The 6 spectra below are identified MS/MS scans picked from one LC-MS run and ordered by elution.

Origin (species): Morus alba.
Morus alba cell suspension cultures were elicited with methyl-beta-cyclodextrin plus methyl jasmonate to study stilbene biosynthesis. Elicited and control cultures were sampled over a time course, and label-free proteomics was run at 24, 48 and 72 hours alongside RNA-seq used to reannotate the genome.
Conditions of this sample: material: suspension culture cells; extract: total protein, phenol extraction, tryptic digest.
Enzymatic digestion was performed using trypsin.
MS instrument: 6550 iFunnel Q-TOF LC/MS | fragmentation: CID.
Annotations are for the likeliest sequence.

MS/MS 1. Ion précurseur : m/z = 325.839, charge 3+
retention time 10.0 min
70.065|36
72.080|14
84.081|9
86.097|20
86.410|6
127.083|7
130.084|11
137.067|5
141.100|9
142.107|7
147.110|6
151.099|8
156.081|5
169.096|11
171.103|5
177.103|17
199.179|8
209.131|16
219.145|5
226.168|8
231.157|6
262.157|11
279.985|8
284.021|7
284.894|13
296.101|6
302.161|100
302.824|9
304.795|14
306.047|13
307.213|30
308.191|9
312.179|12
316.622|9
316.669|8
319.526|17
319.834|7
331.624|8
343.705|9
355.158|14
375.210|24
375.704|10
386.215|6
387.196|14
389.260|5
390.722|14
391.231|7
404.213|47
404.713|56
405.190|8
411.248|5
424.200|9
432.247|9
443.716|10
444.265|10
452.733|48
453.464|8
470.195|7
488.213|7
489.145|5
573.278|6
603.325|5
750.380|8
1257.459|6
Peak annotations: 147.11: y1, 209.13: y3(2+), 603.33: y5, 302.16: y5(2+), 750.38: y6, 375.70: y6(2+), 404.21: y7(2+), 452.73: y8(2+), 169.10: b2, 130.08: y1-NH3, 141.10: a2, 319.83: precursor-H2O(3+), 488.21: internal PGFGE, 70.07: immonium P, 84.08: immonium K-NH3
Peptide call: APGFGENRK
Conf.: 98%
Could also be: -

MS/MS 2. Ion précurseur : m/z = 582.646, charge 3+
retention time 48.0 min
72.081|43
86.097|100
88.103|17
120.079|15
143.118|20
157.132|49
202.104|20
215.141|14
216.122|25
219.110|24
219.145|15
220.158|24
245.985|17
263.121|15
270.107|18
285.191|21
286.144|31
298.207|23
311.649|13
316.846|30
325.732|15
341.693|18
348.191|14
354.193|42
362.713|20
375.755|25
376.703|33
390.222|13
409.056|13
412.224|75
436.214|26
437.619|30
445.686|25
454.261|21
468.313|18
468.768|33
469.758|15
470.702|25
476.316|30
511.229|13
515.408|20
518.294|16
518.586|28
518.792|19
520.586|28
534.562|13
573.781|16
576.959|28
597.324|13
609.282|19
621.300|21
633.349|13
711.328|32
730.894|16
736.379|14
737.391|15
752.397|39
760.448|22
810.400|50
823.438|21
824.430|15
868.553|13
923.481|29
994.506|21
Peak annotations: 711.33: y6, 810.40: y7, 923.48: y8, 994.51: y9, 752.40: b7, 376.70: b7(2+), 823.44: b8, 412.22: b8(2+), 468.77: b9(2+), 518.29: b10(2+), 219.11: b4-NH3(2+), 621.30: b6-H2O, 311.65: b6-NH3(2+), 576.96: precursor-NH3(3+), 72.08: immonium V, 86.10: immonium L/I, 518.79: b10(2+) iso1
Peptide call: KHTSNALALVNSYAEK
Conf.: 90%
Could also be: -

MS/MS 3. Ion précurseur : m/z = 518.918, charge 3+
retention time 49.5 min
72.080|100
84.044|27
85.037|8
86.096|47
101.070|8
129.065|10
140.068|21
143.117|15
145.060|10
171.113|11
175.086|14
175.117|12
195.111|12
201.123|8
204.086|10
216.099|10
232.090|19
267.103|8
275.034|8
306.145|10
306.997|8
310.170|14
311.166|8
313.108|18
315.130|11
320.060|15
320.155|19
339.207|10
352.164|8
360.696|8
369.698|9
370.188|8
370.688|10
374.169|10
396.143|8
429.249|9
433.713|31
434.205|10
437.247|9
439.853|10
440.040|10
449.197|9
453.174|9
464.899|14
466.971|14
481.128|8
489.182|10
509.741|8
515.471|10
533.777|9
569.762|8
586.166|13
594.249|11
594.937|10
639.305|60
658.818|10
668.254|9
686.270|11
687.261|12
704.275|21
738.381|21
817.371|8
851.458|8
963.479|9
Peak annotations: 175.12: y1, 437.25: y3, 639.31: y5, 320.16: y5(2+), 738.38: y6, 369.70: y6(2+), 851.46: y7, 533.78: y9(2+), 145.06: b2, 232.09: b3, 374.17: b5, 489.18: b6, 704.28: b8, 817.37: b9, 686.27: b8-H2O, 687.26: b8-NH3, 72.08: immonium V, 84.04: immonium Q-NH3, 86.10: immonium L/I, 101.07: immonium Q
Peptide call: SGSAADSQIVSDYVR
Conf.: 99%
Could also be: -

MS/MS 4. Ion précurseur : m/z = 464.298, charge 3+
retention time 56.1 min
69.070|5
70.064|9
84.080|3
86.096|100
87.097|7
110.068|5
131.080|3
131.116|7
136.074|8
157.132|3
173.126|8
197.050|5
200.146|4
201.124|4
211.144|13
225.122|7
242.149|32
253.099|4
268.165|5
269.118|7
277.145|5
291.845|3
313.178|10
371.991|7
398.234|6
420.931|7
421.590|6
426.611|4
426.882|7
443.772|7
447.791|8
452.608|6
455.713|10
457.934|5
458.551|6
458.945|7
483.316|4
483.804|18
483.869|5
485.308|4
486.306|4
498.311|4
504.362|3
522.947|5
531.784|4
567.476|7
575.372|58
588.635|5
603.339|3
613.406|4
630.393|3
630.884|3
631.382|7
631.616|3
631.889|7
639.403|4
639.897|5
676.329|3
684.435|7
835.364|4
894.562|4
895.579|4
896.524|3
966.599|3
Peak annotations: 485.31: y5, 613.41: y6, 684.44: y7, 894.56: y9, 447.79: y9(2+), 483.32: y10(2+), 575.37: y12(2+), 639.40: y13(2+), 242.15: b2, 630.88: y13-NH3(2+), 225.12: b2-NH3, 211.14: internal PI, 70.06: immonium P, 84.08: immonium K-NH3, 86.10: immonium L/I
Peptide call: IQALAPIAKPLAGK
Conf.: 99%
Could also be: -

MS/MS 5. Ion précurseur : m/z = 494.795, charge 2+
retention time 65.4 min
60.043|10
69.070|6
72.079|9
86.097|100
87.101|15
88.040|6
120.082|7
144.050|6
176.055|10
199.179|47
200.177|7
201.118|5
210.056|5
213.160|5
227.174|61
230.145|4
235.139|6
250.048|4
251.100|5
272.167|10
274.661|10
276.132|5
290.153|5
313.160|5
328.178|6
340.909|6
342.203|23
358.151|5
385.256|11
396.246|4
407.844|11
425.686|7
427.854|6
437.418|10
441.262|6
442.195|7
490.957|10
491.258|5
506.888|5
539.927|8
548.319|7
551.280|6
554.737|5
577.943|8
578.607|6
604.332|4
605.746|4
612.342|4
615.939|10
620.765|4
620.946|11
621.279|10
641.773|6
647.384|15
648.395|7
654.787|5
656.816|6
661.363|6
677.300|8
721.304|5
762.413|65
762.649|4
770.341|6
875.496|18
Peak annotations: 272.17: y2, 385.26: y3, 548.32: y4, 274.66: y4(2+), 647.38: y5, 762.41: y6, 875.50: y7, 227.17: b2, 342.20: b3, 604.33: b5, 199.18: a2, 72.08: immonium V, 86.10: immonium L/I, 88.04: immonium D, 87.10: immonium L/I iso1
Peptide call: ILDVYIPR
Conf.: 99%
Could also be: -

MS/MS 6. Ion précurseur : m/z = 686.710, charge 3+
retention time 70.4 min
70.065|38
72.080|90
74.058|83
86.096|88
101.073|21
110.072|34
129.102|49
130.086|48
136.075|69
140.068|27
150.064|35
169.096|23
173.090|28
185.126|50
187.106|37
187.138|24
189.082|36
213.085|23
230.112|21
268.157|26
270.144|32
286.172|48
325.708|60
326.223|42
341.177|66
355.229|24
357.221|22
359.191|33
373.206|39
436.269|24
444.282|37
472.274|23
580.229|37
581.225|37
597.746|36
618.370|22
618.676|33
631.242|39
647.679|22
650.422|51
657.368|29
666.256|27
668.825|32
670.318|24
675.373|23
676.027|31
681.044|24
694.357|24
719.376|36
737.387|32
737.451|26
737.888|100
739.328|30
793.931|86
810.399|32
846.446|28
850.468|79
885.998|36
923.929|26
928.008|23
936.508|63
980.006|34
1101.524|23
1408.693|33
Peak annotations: 74.06: y1(2+), 650.42: y6, 325.71: y6(2+), 737.45: y7, 737.39: y14(2+), 793.93: y15(2+), 850.47: y16(2+), 886.00: y17(2+), 936.51: y18(2+), 187.11: b2, 359.19: b4, 472.27: b5, 1408.69: b14, 129.10: y1-H2O, 130.09: y1-NH3, 928.01: y18-NH3(2+), 169.10: b2-H2O, 270.14: b3-H2O, 341.18: b4-H2O, 444.28: a5, 681.04: precursor-NH3(3+), 373.21: internal STAI, 70.07: immonium P, 72.08: immonium V, 86.10: immonium L/I, 110.07: immonium H
Peptide call: VSTAILGAEHDNLSPPPLVK
Conf.: 90%
Could also be: -